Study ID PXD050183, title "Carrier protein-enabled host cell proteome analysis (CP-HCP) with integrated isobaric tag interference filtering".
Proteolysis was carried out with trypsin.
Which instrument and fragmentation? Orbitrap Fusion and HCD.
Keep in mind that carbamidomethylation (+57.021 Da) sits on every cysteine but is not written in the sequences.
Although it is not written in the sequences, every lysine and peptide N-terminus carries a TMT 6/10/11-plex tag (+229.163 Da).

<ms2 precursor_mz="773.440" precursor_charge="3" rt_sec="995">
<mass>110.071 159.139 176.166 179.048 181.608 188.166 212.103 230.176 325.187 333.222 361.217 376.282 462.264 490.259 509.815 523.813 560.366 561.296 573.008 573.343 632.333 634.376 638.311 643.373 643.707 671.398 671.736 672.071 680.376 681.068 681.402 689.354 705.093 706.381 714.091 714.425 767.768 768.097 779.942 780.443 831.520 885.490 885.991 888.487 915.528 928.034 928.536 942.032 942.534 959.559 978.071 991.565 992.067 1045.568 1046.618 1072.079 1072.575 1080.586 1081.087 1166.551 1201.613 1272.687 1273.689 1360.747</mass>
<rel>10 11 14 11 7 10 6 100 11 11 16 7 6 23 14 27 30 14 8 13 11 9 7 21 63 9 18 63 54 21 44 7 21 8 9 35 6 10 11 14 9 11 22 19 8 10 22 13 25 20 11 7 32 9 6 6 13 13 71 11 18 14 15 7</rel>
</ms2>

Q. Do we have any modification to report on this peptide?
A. No, there is none to report.

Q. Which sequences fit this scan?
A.
1) MEAAGKPTDKPNLVC, confident, 99%

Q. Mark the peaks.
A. 179.05 [y1] | 333.22 [a1] | 361.22 [b1] | 462.26 [a2] | 490.26 [b2] | 523.81 [b6(2+)] | 561.30 [b3] | 632.33 [b4] | 671.40 [int. KPTD] | 680.38 [b9(2+)] | 689.35 [b5] | 767.77 [precursor-17(3+)] | 768.10 [precursor-17(3+) isotope] | 942.53 [y6-17] | 959.56 [y6] | 1046.62 [b6] | 1272.69 [y9] | 1273.69 [y9 isotope]

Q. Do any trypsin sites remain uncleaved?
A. None were missed.

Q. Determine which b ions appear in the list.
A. b1, b2, b3, b4, b5, b6 and b9.